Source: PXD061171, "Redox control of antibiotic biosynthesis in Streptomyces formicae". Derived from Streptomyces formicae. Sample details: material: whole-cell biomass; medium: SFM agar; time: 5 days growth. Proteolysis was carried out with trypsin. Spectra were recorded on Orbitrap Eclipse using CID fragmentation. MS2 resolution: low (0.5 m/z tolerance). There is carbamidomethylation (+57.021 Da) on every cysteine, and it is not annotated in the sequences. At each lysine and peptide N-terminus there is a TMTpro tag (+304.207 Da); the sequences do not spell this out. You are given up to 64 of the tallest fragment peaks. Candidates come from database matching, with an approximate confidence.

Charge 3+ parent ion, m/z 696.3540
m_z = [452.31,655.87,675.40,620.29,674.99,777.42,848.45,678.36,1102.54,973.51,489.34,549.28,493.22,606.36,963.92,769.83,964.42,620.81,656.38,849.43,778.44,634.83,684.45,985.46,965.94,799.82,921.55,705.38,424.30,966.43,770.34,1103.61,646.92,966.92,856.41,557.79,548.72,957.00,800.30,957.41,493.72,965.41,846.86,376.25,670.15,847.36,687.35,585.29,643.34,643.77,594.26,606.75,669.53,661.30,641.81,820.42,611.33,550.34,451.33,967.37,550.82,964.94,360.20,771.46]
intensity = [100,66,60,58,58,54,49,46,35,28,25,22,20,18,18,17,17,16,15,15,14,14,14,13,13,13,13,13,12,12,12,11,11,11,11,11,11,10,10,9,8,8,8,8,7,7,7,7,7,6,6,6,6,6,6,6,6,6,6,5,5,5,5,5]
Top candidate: ALPGAGSDEHAVETAMAR
Probability: 0.99
Modifications: only the fixed ones
Elemental formula: C81[13C]7H144N24[15N]2O30S
Precursor error: -1.7 ppm
Matched intensity: 56%
Bond coverage: 13 of 17
Taxon: Streptomyces formicae
Precursor neutral mass: 2086.040 Da
Ion assignments:
  655.87 b11++
  620.29 b10++
  777.42 y7
  848.45 y8
  678.36 y6
  1102.54 b9
  973.51 b8
  489.34 b2
  549.28 y5
  493.22 y9++
  606.36 y11-H2O++
  769.83 b13++
  849.43 y8 13C
  778.44 y7 13C
  985.46 y9
  799.82 y16++
  921.55 b16++
  705.38 b12++
  1103.61 b9 13C
  646.92 b11-H2O++
  856.41 y17++ or b15++
  557.79 y10++
  548.72 y10-H2O++
  957.00 b17++
  376.25 b1
  687.35 y13++
  643.34 b4
  661.30 y6-NH3
  820.42 b14++
  611.33 b10-H2O++
  550.34 y5 13C
  360.20 y3-NH3